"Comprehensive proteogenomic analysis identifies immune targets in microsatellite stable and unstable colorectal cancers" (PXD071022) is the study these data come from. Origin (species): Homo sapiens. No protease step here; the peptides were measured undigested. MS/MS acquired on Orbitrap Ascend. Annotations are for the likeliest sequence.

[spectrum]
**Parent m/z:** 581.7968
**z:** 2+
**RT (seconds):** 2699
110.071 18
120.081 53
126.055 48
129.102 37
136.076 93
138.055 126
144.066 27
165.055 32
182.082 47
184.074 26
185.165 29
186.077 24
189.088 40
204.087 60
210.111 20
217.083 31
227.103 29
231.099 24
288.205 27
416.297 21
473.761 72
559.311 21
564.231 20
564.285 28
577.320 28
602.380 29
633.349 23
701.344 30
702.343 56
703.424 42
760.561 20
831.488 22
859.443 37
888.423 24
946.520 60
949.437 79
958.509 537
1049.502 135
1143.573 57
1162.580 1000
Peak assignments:
288.21: y2
416.30: y3
602.38: y4
703.42: y5
831.49: y6
946.52: y7
473.76: y7++
217.08: b2
189.09: a2
First choice: SEDQTWKRI
Reliability: 90%
Modifications: none; Formula: C50H79N15O17; Calculated mass: 1161.5778 Da; Precursor error: +1.0 ppm; Explained intensity: 11%; Bond coverage: 6 of 8; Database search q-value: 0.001; From protein: Zinc finger CCCH domain-containing protein 7B (ZC3H7B, Q9UGR2); Neutral mass: 1161.579 Da; Order not fixed by the main ion series: S1-E2, R8-I9